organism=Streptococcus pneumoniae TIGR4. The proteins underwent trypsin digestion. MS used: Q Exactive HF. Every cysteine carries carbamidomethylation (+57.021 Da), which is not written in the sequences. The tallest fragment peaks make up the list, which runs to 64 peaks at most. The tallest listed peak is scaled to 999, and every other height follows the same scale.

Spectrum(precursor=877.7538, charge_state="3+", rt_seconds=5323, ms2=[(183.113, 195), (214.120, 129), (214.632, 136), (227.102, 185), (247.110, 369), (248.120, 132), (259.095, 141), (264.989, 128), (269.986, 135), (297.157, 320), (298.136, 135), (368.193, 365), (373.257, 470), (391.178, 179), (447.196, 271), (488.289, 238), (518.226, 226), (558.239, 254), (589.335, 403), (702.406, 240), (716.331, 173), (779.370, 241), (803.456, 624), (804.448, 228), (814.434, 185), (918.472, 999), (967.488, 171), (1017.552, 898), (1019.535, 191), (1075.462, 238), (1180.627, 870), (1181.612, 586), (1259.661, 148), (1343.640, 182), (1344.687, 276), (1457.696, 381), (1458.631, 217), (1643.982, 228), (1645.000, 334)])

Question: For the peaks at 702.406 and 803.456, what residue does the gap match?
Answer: They sit 101.050 apart, and that matches threonine (T) (residue mass 101.048).

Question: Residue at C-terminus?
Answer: The residue is arginine (R).

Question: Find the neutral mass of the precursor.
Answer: 2630.240 Da, obtained as 3 × (m/z − 1.00728).

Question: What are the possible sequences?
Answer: VM[Oxidation]AEAPTTEEVNYYVDTITDVVR
How sure: high

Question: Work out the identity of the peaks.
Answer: 373.257 y3, 488.289 y4, 589.335 y5, 702.406 y6, 803.456 y7, 918.472 y8, 1017.552 y9, 1180.627 y10, 247.110 b2, 447.196 b4, 518.226 b5, 716.331 b7, 1075.462 b10, 183.113 b2-CH4SO, 214.120 int. VN, 558.239 int. PTTEE